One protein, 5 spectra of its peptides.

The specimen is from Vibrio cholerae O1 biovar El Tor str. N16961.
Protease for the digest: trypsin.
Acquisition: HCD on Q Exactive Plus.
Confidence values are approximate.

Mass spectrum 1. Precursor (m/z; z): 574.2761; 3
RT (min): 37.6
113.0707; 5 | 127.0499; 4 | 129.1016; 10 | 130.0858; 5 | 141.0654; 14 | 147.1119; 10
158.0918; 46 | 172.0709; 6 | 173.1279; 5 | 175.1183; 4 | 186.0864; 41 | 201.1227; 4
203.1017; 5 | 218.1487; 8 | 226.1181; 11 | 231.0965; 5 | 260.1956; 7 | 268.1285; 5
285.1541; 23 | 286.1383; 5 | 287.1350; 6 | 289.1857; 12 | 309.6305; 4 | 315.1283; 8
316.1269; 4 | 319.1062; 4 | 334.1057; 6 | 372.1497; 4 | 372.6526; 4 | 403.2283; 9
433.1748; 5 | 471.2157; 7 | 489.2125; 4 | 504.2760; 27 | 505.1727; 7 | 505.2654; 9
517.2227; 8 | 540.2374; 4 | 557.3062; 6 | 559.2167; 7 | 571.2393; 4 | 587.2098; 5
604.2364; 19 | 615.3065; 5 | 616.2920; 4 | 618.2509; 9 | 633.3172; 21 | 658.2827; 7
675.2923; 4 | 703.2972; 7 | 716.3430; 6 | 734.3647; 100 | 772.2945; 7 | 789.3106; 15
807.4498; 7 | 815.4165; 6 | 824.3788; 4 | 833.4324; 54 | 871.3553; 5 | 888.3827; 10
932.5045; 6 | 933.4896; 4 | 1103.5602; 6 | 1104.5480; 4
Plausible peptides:
#1 NAVDAM[Oxidation]GNVVTETNAAK (very strong)
Peak labels: 129.1016 = y1-H2O; 130.0858 = y1-NH3; 147.1119 = y1; 158.0918 = a2; 172.0709 = GN internal; 186.0864 = b2; 201.1227 = y2-NH3; 203.1017 = TE-CO internal; 218.1487 = y2; 231.0965 = TE internal; 268.1285 = b3-NH3; 285.1541 = b3; 286.1383 = AVD internal; 287.1350 = TNA internal; 289.1857 = y3; 319.1062 = M[Oxidation]GN internal; 334.1057 = DAM[Oxidation] internal; 403.2283 = y4; 433.1748 = VDAM[Oxidation] internal; 471.2157 = b5; 504.2760 = y5; 615.3065 = y6-H2O; 616.2920 = y6-NH3; 618.2509 = b6; 633.3172 = y6; 734.3647 = y7; 772.2945 = b8-NH3; 789.3106 = b8; 815.4165 = y8-H2O; 833.4324 = y8; 871.3553 = b9-NH3; 888.3827 = b9; 932.5045 = y9; 1103.5602 = y11

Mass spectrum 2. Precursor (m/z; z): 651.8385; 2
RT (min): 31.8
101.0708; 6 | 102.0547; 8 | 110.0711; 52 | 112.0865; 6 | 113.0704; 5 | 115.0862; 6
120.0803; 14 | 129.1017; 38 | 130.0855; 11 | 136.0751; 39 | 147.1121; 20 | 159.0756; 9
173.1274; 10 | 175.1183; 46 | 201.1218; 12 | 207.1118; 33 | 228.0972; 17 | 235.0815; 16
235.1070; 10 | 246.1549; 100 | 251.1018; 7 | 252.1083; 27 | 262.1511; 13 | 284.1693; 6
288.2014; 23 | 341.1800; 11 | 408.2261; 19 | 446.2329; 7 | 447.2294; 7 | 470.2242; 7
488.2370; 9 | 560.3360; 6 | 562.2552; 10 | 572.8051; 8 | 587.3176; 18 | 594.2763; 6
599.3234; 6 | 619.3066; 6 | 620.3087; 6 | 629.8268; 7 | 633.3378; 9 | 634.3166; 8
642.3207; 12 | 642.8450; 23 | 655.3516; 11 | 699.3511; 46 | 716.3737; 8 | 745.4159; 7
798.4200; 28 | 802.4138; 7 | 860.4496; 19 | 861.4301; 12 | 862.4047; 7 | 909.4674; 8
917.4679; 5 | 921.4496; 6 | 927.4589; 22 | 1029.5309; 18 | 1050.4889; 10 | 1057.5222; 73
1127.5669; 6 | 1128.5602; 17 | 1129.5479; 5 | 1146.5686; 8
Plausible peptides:
#1 GTSLEVGGRAEAR (very strong)
Peak labels: 102.0547 = E immonium; 112.0865 = R-NH3 immonium; 159.0756 = b2; 173.1274 = SL-CO internal; 175.1183 = y1; 201.1218 = SL internal; 228.0972 = b3-H2O; 246.1549 = y2; 341.1800 = b4-H2O; 408.2261 = y8++; 446.2329 = y4; 470.2242 = b5-H2O; 488.2370 = b5; 572.8051 = y11++; 699.3511 = y7-NH3; 716.3737 = y7; 798.4200 = y8-NH3; 927.4589 = y9-NH3; 1029.5309 = a11; 1057.5222 = b11; 1127.5669 = y11-NH3; 1128.5602 = b12

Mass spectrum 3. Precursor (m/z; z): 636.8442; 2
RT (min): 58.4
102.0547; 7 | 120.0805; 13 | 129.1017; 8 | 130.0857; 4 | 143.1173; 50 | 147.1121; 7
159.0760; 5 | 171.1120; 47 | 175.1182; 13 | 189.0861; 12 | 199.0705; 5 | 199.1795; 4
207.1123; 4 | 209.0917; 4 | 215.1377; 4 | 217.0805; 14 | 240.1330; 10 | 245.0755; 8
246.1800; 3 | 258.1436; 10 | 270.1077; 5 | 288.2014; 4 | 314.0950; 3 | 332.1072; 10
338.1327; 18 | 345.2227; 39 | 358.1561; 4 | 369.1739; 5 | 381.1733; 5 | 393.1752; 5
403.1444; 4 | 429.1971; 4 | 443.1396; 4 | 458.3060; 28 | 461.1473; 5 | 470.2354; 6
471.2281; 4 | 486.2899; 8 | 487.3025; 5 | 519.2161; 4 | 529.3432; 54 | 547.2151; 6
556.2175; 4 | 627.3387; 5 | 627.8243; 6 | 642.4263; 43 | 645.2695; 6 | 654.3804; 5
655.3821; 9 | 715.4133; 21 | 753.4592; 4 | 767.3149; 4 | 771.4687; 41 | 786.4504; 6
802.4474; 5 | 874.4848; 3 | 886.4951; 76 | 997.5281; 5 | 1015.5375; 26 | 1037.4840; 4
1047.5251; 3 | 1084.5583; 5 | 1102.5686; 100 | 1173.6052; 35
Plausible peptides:
#1 VASEDELAIGLR (very strong)
Peak labels: 102.0547 = E immonium; 143.1173 = a2; 159.0760 = AS internal; 171.1120 = b2; 175.1182 = y1; 189.0861 = SE-CO internal; 199.0705 = SE-H2O internal; 217.0805 = SE internal; 240.1330 = b3-H2O; 245.0755 = ED internal; 258.1436 = b3; 288.2014 = y2; 314.0950 = SED-H2O internal; 332.1072 = SED internal; 345.2227 = y3; 358.1561 = DEL internal; 369.1739 = b4-H2O; 403.1444 = ASED internal; 429.1971 = DELA internal; 458.3060 = y4; 461.1473 = SEDE internal; 529.3432 = y5; 642.4263 = y6; 753.4592 = y7-H2O; 771.4687 = y7; 886.4951 = y8; 997.5281 = y9-H2O; 1015.5375 = y9; 1084.5583 = y10-H2O; 1102.5686 = y10; 1173.6052 = y11

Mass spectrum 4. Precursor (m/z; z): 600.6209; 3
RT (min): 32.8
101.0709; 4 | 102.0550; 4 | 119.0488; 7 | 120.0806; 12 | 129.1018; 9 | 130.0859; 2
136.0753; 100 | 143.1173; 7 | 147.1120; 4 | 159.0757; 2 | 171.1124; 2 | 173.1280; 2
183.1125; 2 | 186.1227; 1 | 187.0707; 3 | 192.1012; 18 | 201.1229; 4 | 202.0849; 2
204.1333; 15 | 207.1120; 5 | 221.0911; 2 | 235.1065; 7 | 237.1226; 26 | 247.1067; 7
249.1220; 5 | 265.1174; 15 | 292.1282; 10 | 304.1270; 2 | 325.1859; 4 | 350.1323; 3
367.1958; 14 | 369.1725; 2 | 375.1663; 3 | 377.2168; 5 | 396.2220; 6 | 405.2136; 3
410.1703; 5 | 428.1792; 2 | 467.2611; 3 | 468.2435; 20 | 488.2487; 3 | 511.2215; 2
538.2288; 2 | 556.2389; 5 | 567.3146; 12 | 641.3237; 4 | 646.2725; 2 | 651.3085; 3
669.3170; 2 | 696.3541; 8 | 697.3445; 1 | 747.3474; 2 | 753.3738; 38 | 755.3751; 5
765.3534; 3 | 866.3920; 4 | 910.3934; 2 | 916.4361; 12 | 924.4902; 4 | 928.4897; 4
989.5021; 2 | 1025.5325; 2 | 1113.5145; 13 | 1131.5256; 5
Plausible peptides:
#1 YTYAGIGGTYGEVTYGK (very strong)
Peak labels: 102.0550 = E immonium; 129.1018 = y1-H2O; 130.0859 = y1-NH3; 136.0753 = Y immonium; 143.1173 = GI-CO internal; 147.1120 = y1; 159.0757 = GT internal; 171.1124 = GI internal; 173.1280 = VT-CO internal; 183.1125 = VT-H2O internal; 186.1227 = y2-H2O; 187.0707 = GE internal; 201.1229 = VT internal; 204.1333 = y2; 207.1120 = YA-CO internal; 221.0911 = YG internal; 235.1065 = YA internal; 237.1226 = a2; 247.1067 = b2-H2O; 265.1174 = b2; 292.1282 = YAG internal; 350.1323 = YGE internal; 367.1958 = y3; 405.2136 = YAGI internal; 410.1703 = b3-H2O; 428.1792 = b3; 468.2435 = y4; 538.2288 = b5-H2O; 556.2389 = b5; 567.3146 = y5; 641.3237 = a6; 651.3085 = b6-H2O; 669.3170 = b6; 696.3541 = y6; 753.3738 = y7; 765.3534 = b8-H2O; 866.3920 = b9-H2O; 916.4361 = y8; 1113.5145 = y11-H2O; 1131.5256 = y11

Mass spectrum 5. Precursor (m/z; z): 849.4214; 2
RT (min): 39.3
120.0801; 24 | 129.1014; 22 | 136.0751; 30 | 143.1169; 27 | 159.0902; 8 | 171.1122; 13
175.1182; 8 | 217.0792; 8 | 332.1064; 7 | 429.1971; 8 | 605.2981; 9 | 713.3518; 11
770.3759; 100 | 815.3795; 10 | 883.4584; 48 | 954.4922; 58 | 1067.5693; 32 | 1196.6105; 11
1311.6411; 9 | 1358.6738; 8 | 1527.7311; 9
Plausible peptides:
#1 VASEDELAIGLRYDF (very strong)
Peak labels: 120.0801 = F immonium; 136.0751 = Y immonium; 143.1169 = a2; 171.1122 = b2; 217.0792 = SE internal; 332.1064 = SED internal; 713.3518 = y5; 770.3759 = y6; 815.3795 = b8; 883.4584 = y7; 954.4922 = y8; 1067.5693 = y9; 1196.6105 = y10; 1311.6411 = y11; 1527.7311 = y13

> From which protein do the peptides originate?
Outer membrane protein U (ompU, P0C6Q6).

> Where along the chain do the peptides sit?
GTSLEVGGRAEAR (40-52), YTYAGIGGTYGEVTYGK (108-124), NAVDAMGNVVTETNAAK (181-197), VASEDELAIGLR (327-338), VASEDELAIGLRYDF (327-341).

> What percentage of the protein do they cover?
Of 341 residues, they cover 62 (18%).